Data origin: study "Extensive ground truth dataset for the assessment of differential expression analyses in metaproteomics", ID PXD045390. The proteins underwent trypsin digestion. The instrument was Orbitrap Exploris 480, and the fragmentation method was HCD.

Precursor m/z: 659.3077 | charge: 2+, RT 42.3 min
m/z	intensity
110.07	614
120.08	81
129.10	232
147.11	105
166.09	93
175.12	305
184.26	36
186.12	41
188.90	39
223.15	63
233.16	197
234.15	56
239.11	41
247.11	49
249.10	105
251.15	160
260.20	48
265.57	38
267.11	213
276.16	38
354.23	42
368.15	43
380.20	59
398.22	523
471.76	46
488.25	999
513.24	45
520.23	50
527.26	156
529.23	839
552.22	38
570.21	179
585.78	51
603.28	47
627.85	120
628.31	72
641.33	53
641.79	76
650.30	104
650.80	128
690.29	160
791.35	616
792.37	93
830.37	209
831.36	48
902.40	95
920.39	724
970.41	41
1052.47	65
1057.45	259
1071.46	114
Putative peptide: FLHETSDPTDR (confidence 99%)
Formula: C56H84N16O21 | Share of listed intensity explained: 79% | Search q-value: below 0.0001 | Order not shown by the fragments: P8-D10
Peak assignments: immonium H at 110.07, immonium F at 120.08, y1 at 175.12, internal LH-CO at 223.15, a2 at 233.16, internal HE-CO at 239.11, internal HE-H2O at 249.10, internal LH at 251.15, internal HE at 267.11, internal HET at 368.15, b3-H2O at 380.20, b3 at 398.22, y4 at 488.25, y9-H2O++ at 520.23, b4 at 527.26, y9++ at 529.23, y10++ at 585.78, y5 at 603.28, b5 at 628.31, parent-H2O++ at 650.30, parent-NH3++ at 650.80, y6 at 690.29, y7 at 791.35, b7 at 830.37, y8 at 920.39, y9 at 1057.45